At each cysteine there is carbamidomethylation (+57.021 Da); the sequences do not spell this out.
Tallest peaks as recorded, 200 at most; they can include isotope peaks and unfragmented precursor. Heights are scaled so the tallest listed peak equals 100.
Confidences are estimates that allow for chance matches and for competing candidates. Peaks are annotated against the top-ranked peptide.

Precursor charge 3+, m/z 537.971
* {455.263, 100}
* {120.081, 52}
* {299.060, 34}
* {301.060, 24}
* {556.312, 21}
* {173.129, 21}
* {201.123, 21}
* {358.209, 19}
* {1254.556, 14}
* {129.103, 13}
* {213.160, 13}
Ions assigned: y1-H2O (129.103), internal-VT-CO (173.129), internal-VT (201.123), y3 (358.209), y4 (455.263), y5 (556.312)
Assignment: SGVTVALSDILTPPNK, 0.60
Neutral mass: 1610.891 Da

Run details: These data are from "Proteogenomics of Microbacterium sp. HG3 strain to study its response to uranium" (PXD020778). The specimen is from Microbacterium sp. Conditions of this sample: strain: HG3. The digest was prepared with trypsin. Spectra from Q Exactive HF.